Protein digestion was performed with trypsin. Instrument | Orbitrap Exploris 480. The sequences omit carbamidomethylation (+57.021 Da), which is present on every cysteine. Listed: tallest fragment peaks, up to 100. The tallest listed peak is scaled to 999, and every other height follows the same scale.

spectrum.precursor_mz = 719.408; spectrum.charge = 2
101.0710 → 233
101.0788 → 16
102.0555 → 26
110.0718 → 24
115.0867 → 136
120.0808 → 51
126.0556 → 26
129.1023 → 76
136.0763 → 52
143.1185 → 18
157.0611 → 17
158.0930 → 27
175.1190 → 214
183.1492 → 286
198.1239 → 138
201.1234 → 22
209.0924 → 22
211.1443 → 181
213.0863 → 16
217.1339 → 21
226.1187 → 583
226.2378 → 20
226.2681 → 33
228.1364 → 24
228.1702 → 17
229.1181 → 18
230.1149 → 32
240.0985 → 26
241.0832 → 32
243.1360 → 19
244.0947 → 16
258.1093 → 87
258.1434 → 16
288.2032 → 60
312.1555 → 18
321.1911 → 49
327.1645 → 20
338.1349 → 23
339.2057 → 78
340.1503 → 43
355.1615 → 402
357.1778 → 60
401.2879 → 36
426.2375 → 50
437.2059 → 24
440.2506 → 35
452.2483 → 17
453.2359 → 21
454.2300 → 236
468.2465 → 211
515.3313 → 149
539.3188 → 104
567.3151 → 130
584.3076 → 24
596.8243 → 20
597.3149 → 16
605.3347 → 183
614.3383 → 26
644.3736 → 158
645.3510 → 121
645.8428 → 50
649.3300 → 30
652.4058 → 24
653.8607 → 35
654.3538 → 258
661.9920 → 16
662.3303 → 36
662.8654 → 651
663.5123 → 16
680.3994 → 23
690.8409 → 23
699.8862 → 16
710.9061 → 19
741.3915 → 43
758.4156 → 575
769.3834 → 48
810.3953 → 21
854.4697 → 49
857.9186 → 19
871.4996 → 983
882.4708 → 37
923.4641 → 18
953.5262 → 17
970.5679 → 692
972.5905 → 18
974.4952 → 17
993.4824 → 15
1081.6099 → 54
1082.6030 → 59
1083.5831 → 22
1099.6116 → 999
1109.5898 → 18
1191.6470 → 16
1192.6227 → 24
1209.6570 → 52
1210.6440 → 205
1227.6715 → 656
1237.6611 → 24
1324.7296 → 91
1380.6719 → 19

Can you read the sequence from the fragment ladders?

A precursor at m/z 719.408 with charge 2+ means a neutral mass of 1436.801 Da.

y series, C-terminal residue first, counted from water plus a proton (19.018):
y1 175.1190: +156.1012 = R
y2 288.2032: +113.0842 = L/I
y3 401.2879: +113.0847 = L/I
y4 515.3313: +114.0434 = N
y5 644.3736: +129.0423 = E
y6 758.4156: +114.0420 = N
y7 871.4996: +113.0840 = L/I
y8 970.5679: +99.0683 = V
y9 1099.6116: +129.0437 = E
y10 1227.6715: +128.0599 = Q
y11 1324.7296: +97.0581 = P
Interval from the last y ion to the full peptide (MH+): 113.08 = L/I

b series, reading in from the N-terminus, initial value a proton (1.007):
b2 211.1443: +210.1370 = a gap, perhaps L/I + P
b3 339.2057: +128.0614 = Q
b4 468.2465: +129.0408 = E
b5 567.3151: +99.0686 = V
b6 680.3994: +113.0843 = L/I

This spectrum was matched to LPQEVLNENLLR, which has a computed mass of 1436.799 Da. The ladders do not distinguish L from I.

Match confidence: 0.99
Peak annotations:
ion	m/z
imm Q	101.0710
imm E	102.0555
y1-NH3	158.0930
y1	175.1190
a2	183.1492
internal-PQ-CO	198.1239
internal-EV-CO	201.1234
b2	211.1443
internal-PQ	226.1187
internal-LN	228.1364
internal-EV	229.1181
internal-QE-CO	230.1149
internal-QE-H2O	240.0985
internal-NE	244.0947
internal-QE	258.1093
y2	288.2032
b3-H2O	321.1911
b3	339.2057
internal-PQE	355.1615
internal-QEV	357.1778
y3	401.2879
a4	440.2506
internal-PQEV	454.2300
b4	468.2465
y4	515.3313
a5	539.3188
b5	567.3151
y10-H2O^2	605.3347
y10^2	614.3383
y5	644.3736
a6	652.4058
y11-H2O^2	653.8607
y11-NH3^2	654.3538
y11^2	662.8654
b6	680.3994
y6-NH3	741.3915
y6	758.4156
y7-NH3	854.4697
y7	871.4996
y8	970.5679
y9-H2O	1081.6099
y9	1099.6116
y10-H2O	1209.6570
y10-NH3	1210.6440
y10	1227.6715
y11	1324.7296